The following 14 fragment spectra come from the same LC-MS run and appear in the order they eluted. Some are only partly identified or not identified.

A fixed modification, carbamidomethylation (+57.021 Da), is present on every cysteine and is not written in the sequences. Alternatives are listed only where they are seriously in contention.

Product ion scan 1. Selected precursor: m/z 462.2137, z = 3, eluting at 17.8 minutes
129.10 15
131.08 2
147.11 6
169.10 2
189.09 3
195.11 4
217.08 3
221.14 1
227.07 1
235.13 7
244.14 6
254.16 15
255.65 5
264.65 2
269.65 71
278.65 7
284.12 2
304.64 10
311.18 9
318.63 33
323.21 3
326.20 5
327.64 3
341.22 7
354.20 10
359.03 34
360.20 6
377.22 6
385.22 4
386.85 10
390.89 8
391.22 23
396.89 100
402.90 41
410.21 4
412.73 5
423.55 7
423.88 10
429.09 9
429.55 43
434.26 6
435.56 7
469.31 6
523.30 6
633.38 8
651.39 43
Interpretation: SRS[+79.9663]RS[+79.9663]PGRPPK
Confidence in the match: 0.75
Also possible: S[+79.9663]RSRS[+79.9663]PGRPPK, probability 0.25
Protein: Delta(14)-sterol reductase LBR (LBR, Q14739); Species: Homo sapiens
Peak labels, taking the likeliest candidate: 129.10: y1-H2O, 147.11: y1, 235.13: b4-H3PO4++, 244.14: b2, 284.12: b4++, 311.18: internal-PGR, 318.63: b5-H3PO4++, 323.21: y3-H2O, 326.20: y6++, 341.22: y3, 429.55: parent-H3PO4+++, 651.39: y6

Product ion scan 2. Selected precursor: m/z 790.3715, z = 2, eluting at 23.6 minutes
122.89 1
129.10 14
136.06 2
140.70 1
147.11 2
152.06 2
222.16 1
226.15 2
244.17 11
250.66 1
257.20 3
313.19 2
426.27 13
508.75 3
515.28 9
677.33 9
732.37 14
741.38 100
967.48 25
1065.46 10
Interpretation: KKEEPSQNDIS[+79.9663]PK
Confidence in the match: 0.98
Protein: Nucleolar RNA helicase 2 (DDX21, Q9NR30); Species: Homo sapiens
Peak labels: 129.10: y1-H2O, 147.11: y1, 226.15: y2-H2O, 244.17: y2, 257.20: b2, 313.19: y3-H3PO4, 426.27: y4-H3PO4, 515.28: b4, 677.33: y12-H3PO4++, 741.38: parent-H3PO4++, 967.48: y9-H3PO4, 1065.46: y9

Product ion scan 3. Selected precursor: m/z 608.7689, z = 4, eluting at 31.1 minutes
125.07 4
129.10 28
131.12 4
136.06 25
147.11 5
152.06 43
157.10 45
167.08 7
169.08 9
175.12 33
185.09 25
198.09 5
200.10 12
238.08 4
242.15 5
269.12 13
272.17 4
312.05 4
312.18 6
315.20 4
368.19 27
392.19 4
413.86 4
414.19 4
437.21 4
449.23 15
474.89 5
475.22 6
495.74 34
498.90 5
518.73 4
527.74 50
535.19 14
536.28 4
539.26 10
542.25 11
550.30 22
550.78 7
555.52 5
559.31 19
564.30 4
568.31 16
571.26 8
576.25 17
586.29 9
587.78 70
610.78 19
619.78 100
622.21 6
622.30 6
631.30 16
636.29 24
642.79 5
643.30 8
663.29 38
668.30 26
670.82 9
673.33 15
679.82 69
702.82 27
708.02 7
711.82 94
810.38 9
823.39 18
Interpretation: AQS[+79.9663]VSLEGSAPSPSPM[+15.9949]HSHHHR
Confidence in the match: 0.90
Also possible: AQSVS[+79.9663]LEGSAPSPSPM[+15.9949]HSHHHR, probability 0.05
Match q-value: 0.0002; Protein: RAS guanyl-releasing protein 2 (RASGRP2, Q7LDG7); Species: Homo sapiens
Peak labels, taking the likeliest candidate: 167.08: internal-PS-H2O, 175.12: y1, 185.09: internal-PS, 200.10: b2, 269.12: b3-H3PO4, 312.18: y2, 368.19: b4-H3PO4, 449.23: y3, 474.89: y12+++, 475.22: y12+++ isotope, 495.74: y8-CH4SO++, 518.73: y8-H2O++, 527.74: y8++, 535.19: b5-H2O, 539.26: y9-CH4SO++, 568.31: b6-H3PO4, 571.26: y9++, 586.29: y4, 587.78: y10-CH4SO++, 610.78: y10-H2O++, 619.78: y10++, 631.30: y11-CH4SO++, 663.29: y11++, 673.33: y5, 679.82: y12-CH4SO++, 702.82: y12-H2O++, 711.82: y12++, 810.38: y6

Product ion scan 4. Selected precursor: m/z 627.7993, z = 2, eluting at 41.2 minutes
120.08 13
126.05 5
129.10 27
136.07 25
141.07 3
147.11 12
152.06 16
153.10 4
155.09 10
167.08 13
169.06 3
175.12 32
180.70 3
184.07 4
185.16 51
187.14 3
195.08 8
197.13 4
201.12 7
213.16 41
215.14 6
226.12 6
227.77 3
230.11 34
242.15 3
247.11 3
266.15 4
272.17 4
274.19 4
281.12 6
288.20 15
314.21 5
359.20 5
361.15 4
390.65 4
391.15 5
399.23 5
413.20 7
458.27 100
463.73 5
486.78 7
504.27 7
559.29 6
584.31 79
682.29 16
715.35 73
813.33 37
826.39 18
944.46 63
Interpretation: VLTQMGS[+79.9663]PSVR
Confidence in the match: 0.99
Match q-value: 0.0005; Protein: Mothers against decapentaplegic homolog 2 (SMAD2, Q15796); Species: Homo sapiens
Peak labels: 175.12: y1, 185.16: a2, 187.14: internal-LT-CO, 197.13: internal-LT-H2O, 213.16: b2, 215.14: internal-LT, 230.11: internal-TQ, 274.19: y2, 314.21: b3, 361.15: internal-TQM, 458.27: y4, 584.31: y6-H3PO4, 682.29: y6, 715.35: y7-H3PO4, 813.33: y7, 944.46: y9-H3PO4

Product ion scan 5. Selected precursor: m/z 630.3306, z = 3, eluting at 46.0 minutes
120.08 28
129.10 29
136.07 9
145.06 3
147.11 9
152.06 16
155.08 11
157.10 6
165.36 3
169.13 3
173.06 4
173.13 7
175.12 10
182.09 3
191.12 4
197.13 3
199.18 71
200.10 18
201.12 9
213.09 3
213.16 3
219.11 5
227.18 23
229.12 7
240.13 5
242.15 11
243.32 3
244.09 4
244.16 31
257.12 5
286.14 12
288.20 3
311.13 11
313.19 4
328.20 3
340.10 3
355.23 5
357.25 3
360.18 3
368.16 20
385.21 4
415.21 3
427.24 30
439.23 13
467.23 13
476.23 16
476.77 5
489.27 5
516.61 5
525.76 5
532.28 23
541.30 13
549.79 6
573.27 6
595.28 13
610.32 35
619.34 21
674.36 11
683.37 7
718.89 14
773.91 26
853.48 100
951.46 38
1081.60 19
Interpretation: LLQAQGVEVPS[+79.9663]KDSLPK
Confidence in the match: 0.55
Also possible: LLQAQGVEVPSKDS[+79.9663]LPK, probability 0.45
Protein: Eukaryotic translation initiation factor 5B (EIF5B, O60841); Species: Homo sapiens
Peak labels, taking the likeliest candidate: 129.10: y1-H2O, 147.11: y1, 157.10: internal-GV, 169.13: internal-VP-CO, 173.13: internal-SL-CO, 197.13: internal-VP, 199.18: a2, 200.10: internal-QA, 201.12: internal-SL, 227.18: b2, 229.12: internal-VE, 242.15: internal-LQ, 244.16: y2, 257.12: internal-AQG, 286.14: internal-GVE, 313.19: internal-LQA, 355.23: b3, 357.25: y3, 385.21: internal-GVEV, 427.24: y8-H3PO4++, 467.23: y8-H2O++, 476.23: y8++, 476.77: y9-H3PO4++, 525.76: y9++, 541.30: y5-H2O, 619.34: y12-H3PO4++, 674.36: b13-H3PO4++, 683.37: y13-H3PO4++, 718.89: y14-H3PO4++, 853.48: y8-H3PO4, 951.46: y8, 1081.60: y10-H3PO4

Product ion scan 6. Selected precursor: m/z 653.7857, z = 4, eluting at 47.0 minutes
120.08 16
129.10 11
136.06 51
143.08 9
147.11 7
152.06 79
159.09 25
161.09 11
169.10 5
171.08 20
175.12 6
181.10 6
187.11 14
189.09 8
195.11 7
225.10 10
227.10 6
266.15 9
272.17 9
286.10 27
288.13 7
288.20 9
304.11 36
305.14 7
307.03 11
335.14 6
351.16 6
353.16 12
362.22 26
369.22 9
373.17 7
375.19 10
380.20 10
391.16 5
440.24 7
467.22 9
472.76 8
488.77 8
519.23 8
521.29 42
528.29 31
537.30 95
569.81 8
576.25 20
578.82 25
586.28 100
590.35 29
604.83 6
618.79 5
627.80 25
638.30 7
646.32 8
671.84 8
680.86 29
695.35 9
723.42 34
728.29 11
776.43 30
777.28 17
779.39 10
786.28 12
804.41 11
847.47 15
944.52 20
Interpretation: HSQPS[+79.9663]PEPHS[+79.9663]PTEPPAWGSSIVK
Confidence in the match: 0.80
Also possible: HSQPS[+79.9663]PEPHSPT[+79.9663]EPPAWGSSIVK, probability 0.10
Protein: DENN domain-containing protein 4C (DENND4C, Q5VZ89); Species: Homo sapiens
Peak labels, taking the likeliest candidate: 129.10: y1-H2O, 147.11: y1, 159.09: immonium W, 225.10: b2, 266.15: internal-PPA, 335.14: b3-H2O, 353.16: b3, 373.17: b7-H3PO4++, 380.20: y7-NH3++, 472.76: y9++, 519.23: b5-H3PO4, 521.29: y10++, 590.35: y6, 776.43: y7, 777.28: b13-H2O++, 786.28: b13++, 847.47: y8, 944.52: y9

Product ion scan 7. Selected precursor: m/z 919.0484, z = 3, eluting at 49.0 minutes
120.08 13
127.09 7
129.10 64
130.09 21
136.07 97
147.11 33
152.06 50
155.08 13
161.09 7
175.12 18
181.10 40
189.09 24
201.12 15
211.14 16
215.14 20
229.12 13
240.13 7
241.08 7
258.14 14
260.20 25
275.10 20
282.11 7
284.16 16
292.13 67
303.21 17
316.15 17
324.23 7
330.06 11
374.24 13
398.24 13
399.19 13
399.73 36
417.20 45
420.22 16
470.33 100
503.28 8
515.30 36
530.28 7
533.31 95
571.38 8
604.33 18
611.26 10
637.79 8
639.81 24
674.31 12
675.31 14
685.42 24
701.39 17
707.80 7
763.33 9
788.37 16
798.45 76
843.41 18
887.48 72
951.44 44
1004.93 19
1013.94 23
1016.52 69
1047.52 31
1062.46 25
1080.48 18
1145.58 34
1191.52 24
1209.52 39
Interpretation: YQKLPS[+79.9663]DEDES[+79.9663]GTEESDNTPLLK
Confidence in the match: 0.70
Also possible: YQKLPS[+79.9663]DEDESGT[+79.9663]EESDNTPLLK, probability 0.15; YQKLPSDEDES[+79.9663]GT[+79.9663]EESDNTPLLK, probability 0.10
Protein: Kinase D-interacting substrate of 220 kDa (KIDINS220, Q9ULH0); Species: Homo sapiens
Peak labels, taking the likeliest candidate: 129.10: y1-H2O, 130.09: y1-NH3, 147.11: y1, 260.20: y2, 275.10: b2-NH3, 292.13: b2, 324.23: internal-PLL, 399.19: b6++, 420.22: b3, 470.33: y4, 515.30: b4-H2O, 533.31: b4, 571.38: y5, 685.42: y6, 887.48: y8, 1016.52: y9, 1145.58: y10

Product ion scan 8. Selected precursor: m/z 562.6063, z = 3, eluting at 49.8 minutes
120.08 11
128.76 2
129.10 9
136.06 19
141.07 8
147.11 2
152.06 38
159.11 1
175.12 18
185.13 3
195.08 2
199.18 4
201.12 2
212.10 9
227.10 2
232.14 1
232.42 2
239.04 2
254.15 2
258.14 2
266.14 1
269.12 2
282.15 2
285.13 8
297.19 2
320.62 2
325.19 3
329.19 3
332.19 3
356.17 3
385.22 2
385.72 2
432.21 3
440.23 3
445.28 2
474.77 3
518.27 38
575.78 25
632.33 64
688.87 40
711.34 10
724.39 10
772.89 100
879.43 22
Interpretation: AS[+79.9663]ALIDRPAPYFER
Confidence in the match: 0.99
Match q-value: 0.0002; Protein: Band 4.1-like protein 3 (EPB41L3, Q9Y2J2); Species: Homo sapiens
Peak labels: 120.08: immonium F, 141.07: b2-H3PO4, 175.12: y1, 185.13: internal-AL, 212.10: b3-H3PO4, 239.04: b2, 325.19: b4-H3PO4, 356.17: y5++, 385.22: internal-IDR, 518.27: y8++, 575.78: y9++, 632.33: y10++, 688.87: y11++, 711.34: y5, 724.39: y12++, 879.43: y7

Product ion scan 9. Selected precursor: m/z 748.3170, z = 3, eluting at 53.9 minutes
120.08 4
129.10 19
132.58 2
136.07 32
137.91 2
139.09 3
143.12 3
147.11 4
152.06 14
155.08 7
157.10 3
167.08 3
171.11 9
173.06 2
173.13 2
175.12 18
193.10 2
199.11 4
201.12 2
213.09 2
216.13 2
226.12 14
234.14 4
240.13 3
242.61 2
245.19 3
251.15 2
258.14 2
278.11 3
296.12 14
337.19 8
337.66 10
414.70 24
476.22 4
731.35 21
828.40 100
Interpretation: AENNSEVGAS[+79.9663]GYGVPGPTWDR
Confidence in the match: 0.40
Also possible: AENNS[+79.9663]EVGASGYGVPGPTWDR, probability 0.30; AENNSEVGASGY[+79.9663]GVPGPTWDR, probability 0.25
Protein: ATP-dependent RNA helicase A (DHX9, Q08211); Species: Homo sapiens
Peak labels, taking the likeliest candidate: 129.10: internal-VG-CO, 136.07: immonium Y, 155.08: internal-PG, 157.10: internal-VG, 171.11: internal-PT-CO, 175.12: y1, 199.11: internal-PT, 278.11: internal-GYG, 337.66: y5++, 414.70: y7++, 476.22: y3, 731.35: y6, 828.40: y7

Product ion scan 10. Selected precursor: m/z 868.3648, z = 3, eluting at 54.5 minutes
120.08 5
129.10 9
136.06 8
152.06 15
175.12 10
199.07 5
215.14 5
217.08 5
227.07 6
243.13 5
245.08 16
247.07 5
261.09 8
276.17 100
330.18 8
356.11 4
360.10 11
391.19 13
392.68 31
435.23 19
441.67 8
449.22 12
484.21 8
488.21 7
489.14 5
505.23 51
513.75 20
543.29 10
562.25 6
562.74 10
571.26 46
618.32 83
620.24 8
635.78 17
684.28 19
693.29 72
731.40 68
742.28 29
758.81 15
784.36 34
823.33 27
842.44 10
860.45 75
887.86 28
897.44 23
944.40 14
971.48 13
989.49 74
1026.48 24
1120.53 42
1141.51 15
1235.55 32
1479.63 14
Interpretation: KREEGS[+79.9663]DIEDEDMEELLNDTR
Confidence in the match: 0.99
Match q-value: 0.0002; Protein: ATP-dependent RNA helicase DDX55 (DDX55, Q8NHQ9); Species: Homo sapiens
Peak labels: 175.12: y1, 199.07: internal-DT-H2O, 215.14: internal-IE-CO, 217.08: internal-DT, 227.07: internal-ED-H2O, 243.13: internal-IE, 245.08: internal-ED, 247.07: internal-DM, 261.09: internal-ME, 276.17: y2, 360.10: internal-DED, 391.19: y3, 392.68: b7-H3PO4++, 441.67: b7++, 449.22: b8-H3PO4++, 488.21: y4-NH3, 489.14: internal-EDED, 505.23: y4, 513.75: b9-H3PO4++, 543.29: b4, 562.74: b9++, 571.26: b10-H3PO4++, 618.32: y5, 620.24: b10++, 635.78: b11-H3PO4++, 693.29: b12-H3PO4++, 731.40: y6, 742.28: b12++, 758.81: b13-H3PO4++, 784.36: b7-H3PO4, 823.33: b14-H3PO4++, 842.44: y7-H2O, 860.45: y7, 887.86: b15-H3PO4++, 897.44: b8-H3PO4, 944.40: b16-H3PO4++, 971.48: y8-H2O, 989.49: y8, 1026.48: b9-H3PO4, 1120.53: y9, 1141.51: b10-H3PO4, 1235.55: y10, 1479.63: y12

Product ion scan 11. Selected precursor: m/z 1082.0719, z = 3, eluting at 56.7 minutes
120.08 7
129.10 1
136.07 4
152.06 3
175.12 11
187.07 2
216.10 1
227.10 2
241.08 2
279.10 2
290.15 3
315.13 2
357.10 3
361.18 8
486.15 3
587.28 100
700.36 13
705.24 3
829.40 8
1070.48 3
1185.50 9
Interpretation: YDTNNNEEEEGEQFDFDS[+79.9663]GDEIPEADR
Confidence in the match: 0.90
Protein: Rho guanine nucleotide exchange factor 10 (ARHGEF10, O15013); Species: Homo sapiens
Peak labels: 120.08: immonium F, 175.12: y1, 187.07: internal-EG, 216.10: internal-TN, 227.10: internal-PE, 279.10: b2, 290.15: y2, 315.13: internal-GEQ, 361.18: y3, 587.28: y5, 700.36: y6, 705.24: b6-NH3, 829.40: y7, 1070.48: y10-H3PO4, 1185.50: y11-H3PO4

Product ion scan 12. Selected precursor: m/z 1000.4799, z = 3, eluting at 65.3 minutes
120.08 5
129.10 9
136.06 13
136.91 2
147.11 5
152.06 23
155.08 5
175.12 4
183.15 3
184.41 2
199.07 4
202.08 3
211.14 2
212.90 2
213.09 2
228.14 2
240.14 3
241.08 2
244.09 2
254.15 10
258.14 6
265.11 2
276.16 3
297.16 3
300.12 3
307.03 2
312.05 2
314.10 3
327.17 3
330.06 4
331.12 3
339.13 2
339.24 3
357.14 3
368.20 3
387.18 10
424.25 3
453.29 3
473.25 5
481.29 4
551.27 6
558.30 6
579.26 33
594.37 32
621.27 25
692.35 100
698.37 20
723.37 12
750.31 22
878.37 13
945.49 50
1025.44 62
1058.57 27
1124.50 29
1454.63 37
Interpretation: RAS[+79.9663]AILPGVLGSETLSNEVFQESEEEK
Confidence in the match: 0.99
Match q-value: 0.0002; Protein: Protein Niban 1 (NIBAN1, Q9BZQ8); Species: Homo sapiens
Peak labels: 120.08: immonium F, 129.10: y1-H2O, 147.11: y1, 155.08: internal-PG, 183.15: internal-LP-CO, 202.08: internal-SN, 211.14: internal-LP, 228.14: b2, 244.09: internal-NE, 254.15: internal-PGV, 258.14: y2-H2O, 276.16: y2, 297.16: b3-H3PO4, 331.12: internal-SNE, 368.20: b4-H3PO4, 387.18: y3-H2O, 424.25: internal-PGVLG, 473.25: b9++, 481.29: b5-H3PO4, 551.27: a5, 558.30: b11++, 579.26: b5, 594.37: b6-H3PO4, 621.27: y5, 692.35: b6, 750.31: y6, 878.37: y7, 945.49: b9, 1025.44: y8, 1058.57: b10, 1124.50: y9, 1454.63: y12

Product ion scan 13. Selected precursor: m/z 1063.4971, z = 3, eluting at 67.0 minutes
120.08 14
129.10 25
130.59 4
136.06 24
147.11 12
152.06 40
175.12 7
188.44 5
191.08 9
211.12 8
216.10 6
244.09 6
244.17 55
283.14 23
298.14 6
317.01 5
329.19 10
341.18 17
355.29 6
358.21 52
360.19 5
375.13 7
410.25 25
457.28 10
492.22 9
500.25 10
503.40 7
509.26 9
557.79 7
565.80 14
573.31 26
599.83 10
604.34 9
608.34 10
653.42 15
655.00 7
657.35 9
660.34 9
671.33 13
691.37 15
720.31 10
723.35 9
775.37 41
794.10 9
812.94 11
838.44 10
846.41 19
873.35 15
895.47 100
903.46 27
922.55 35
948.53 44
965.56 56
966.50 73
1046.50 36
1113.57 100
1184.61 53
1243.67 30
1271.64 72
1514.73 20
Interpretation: ARLS[+79.9663]YSDKNLIDSMDQSAFAGFSFVNPK
Confidence in the match: 0.90
Also possible: ARLSYS[+79.9663]DKNLIDSMDQSAFAGFSFVNPK, probability 0.05
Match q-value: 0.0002; Protein: Protein kinase C delta type (PRKCD, Q05655); Species: Homo sapiens
Peak labels, taking the likeliest candidate: 120.08: immonium F, 129.10: y1-H2O, 147.11: y1, 211.12: b2-NH3, 216.10: internal-QS, 244.09: internal-DQ, 244.17: y2, 341.18: y3-NH3, 358.21: y3, 375.13: internal-MDQ, 410.25: b4-H3PO4, 457.28: y4, 492.22: b8-H2O++, 509.26: b9-H3PO4++, 565.80: b10-H3PO4++, 573.31: b5-H3PO4, 604.34: y5, 660.34: b6-H3PO4, 671.33: b11++, 691.37: y6, 775.37: b7-H3PO4, 838.44: y7, 846.41: b15-H3PO4++, 873.35: b7, 895.47: y8, 903.46: b8-H3PO4, 966.50: y9, 1113.57: y10, 1184.61: y11, 1243.67: b11-H3PO4, 1271.64: y12, 1514.73: y14

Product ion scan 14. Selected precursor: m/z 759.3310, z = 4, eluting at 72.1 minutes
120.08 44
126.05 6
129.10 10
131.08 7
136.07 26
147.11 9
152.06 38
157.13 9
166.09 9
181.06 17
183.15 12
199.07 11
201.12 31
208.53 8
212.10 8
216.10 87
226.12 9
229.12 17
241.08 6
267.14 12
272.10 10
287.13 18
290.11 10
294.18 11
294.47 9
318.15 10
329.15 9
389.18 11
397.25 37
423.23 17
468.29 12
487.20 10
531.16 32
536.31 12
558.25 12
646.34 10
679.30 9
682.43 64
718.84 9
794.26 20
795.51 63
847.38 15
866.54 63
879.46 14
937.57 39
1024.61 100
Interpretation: SQAS[+79.9663]MVINS[+79.9663]DTDDEEEVSAALTLAHLK
Confidence in the match: 0.40
Also possible: SQASMVINS[+79.9663]DT[+79.9663]DDEEEVSAALTLAHLK, probability 0.25; SQAS[+79.9663]MVINSDT[+79.9663]DDEEEVSAALTLAHLK, probability 0.25
Protein: Mediator of DNA damage checkpoint protein 1 (MDC1, Q14676); Species: Homo sapiens
Peak labels, taking the likeliest candidate: 129.10: y1-H2O, 147.11: y1, 199.07: b2-NH3, 201.12: internal-EV-CO, 216.10: b2, 229.12: internal-EV, 287.13: b3, 397.25: y3, 468.29: y4, 487.20: b5-H3PO4, 682.43: y6, 795.51: y7, 866.54: y8, 937.57: y9, 1024.61: y10

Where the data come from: The material is from Homo sapiens. Urea lysis, trypsin digestion, Oasis HLB desalting, TiO2 phosphopeptide enrichment; LC-MS/MS on Dionex UltiMate 3000 with Q Exactive Plus, 60 min gradient, data-dependent HCD acquisition. Sample details: material: cancer cell line. The peptides result from digestion with trypsin. Spectra from Q Exactive Plus.